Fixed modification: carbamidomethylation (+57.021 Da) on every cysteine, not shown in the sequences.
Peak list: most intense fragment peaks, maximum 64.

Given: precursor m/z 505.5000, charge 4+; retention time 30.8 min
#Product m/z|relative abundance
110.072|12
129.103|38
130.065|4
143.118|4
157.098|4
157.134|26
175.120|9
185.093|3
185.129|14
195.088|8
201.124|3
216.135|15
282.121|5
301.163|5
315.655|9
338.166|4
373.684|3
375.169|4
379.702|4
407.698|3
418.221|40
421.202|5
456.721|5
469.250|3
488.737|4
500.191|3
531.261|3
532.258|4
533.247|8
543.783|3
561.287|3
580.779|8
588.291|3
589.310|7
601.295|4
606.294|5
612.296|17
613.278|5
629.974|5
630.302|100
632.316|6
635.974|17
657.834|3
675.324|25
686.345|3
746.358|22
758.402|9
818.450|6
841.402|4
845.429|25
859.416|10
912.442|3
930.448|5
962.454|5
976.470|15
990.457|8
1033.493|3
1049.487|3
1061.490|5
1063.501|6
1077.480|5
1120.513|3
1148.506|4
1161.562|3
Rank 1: IASGRPYNPSMSKPDGWGV
Probability correct: 90%
Lower-ranked matches: nothing close
PTMs: none
Molecular formula: C89H135N25O27S
Monoisotopic mass: 2017.9680 Da
Intensity explained: 45%
Cleavages seen: 9 of 18
Source protein: Betaine--homocysteine S-methyltransferase 1 (BHMT, Q93088)
Residues: 357-375
Precursor neutral mass: 2017.971 Da
Order not shown by the fragments: S3-N8, D15-V19
Interpreted peaks: 533.247 (y5+), 630.302 (y6+), 758.402 (y7+), 379.702 (y7++), 845.429 (y8+), 976.470 (y9+), 488.737 (y9++), 1063.501 (y10+), 532.258 (y10++), 580.779 (y11++), 612.296 (y17+++), 635.974 (y18+++), 185.129 (b2+), 157.098 (y2-H2O+), 686.345 (b13-H2O++), 157.134 (a2+), 301.163 (internal SGR), 375.169 (internal PYN)

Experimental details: The material is from Homo sapiens. For these spectra the fragmentation method was HCD.